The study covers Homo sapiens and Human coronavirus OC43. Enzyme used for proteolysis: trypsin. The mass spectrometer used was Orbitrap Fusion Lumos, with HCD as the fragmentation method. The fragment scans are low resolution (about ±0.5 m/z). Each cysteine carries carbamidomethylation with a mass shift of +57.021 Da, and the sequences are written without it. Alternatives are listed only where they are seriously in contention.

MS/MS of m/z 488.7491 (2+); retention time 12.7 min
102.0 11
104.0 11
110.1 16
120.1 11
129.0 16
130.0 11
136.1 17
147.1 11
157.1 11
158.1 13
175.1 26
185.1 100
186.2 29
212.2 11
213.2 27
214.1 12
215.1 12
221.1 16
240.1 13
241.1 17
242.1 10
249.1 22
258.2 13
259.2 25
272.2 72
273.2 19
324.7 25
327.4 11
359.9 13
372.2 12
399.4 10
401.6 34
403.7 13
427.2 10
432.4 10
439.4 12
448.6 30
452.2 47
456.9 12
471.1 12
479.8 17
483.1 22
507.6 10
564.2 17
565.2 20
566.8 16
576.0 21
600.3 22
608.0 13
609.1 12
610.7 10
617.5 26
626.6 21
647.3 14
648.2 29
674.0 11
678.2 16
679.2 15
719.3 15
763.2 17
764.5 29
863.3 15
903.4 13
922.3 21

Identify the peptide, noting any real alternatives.
AGGSSGQRTR
How sure: 98%
Not ruled out: n/a

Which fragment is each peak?
129.0 = b2, 157.1 = y1-H2O, 158.1 = a3 or y1-NH3, 175.1 = y1, 401.6 = b9²⁺, 432.4 = y3, 479.8 = precursor-H2O²⁺, 617.5 = y5

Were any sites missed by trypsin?
1 in total, after R8.

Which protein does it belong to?
Homeobox protein Hox-A11 (HOXA11, P31270, Homo sapiens), residues 233 to 242.

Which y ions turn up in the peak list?
y1, y3 and y5.

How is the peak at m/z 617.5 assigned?
That's y5 at m/z 617.5, in other words the last 5 residues (GQRTR), charge 1+.